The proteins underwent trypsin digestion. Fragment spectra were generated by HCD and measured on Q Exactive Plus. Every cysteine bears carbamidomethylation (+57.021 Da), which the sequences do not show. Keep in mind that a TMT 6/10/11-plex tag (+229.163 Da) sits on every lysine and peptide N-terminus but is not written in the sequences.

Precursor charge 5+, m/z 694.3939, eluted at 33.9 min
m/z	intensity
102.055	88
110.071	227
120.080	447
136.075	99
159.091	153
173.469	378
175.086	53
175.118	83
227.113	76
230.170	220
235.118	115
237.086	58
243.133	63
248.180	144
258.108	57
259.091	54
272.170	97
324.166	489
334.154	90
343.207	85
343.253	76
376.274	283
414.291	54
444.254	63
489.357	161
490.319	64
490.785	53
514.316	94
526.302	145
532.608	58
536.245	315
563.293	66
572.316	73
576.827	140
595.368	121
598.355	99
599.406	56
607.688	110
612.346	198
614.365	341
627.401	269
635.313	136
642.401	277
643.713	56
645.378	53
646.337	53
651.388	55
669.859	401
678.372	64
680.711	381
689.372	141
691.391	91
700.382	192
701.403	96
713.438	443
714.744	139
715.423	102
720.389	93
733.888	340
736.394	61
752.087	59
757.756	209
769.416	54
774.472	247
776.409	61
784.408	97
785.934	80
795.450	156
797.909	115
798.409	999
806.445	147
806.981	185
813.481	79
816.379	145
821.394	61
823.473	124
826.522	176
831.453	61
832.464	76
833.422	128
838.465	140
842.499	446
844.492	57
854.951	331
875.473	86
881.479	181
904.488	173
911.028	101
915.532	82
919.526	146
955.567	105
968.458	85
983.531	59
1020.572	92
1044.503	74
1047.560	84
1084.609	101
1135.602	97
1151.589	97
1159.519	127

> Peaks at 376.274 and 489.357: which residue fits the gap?
Observed 113.083, residue mass 113.084, matched to leucine or isoleucine (L/I).

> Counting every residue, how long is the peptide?
24 amino acid residues.

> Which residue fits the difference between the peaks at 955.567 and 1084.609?
The two peaks differ by 129.042; this matches glutamate (E), residue mass 129.043.

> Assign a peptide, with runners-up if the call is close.
#1 IALDALEELEVDKVEDLRNPEELK	confident

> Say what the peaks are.
102.055 immonium E, 230.170 cleaved tag, 343.253 b1, 376.274 y1, 414.291 b2, 489.357 y2, 614.365 y8(2+), 642.401 b4, 701.403 int(EVDK), 713.438 b5, 714.744 y14(3+), 736.394 y10(2+), 757.756 y15(3+), 785.934 y11(2+), 795.450 y16(3+), 826.522 b6, 838.465 y17(3+), 844.492 y5, 881.479 y18(3+), 955.567 b7, 1084.609 b8

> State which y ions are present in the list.
y1, y2, y5, y8, y10, y11, y14, y15, y16, y17 and y18.

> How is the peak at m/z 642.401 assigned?
The signal at m/z 642.401 is annotated b4: the first 4 residues (IALD), charge 1+.

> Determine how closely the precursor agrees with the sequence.
Calculation gives m/z 694.3949, hence an error of -1.4 ppm.

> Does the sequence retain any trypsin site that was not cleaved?
The number of missed sites is 2: after K13 and R18.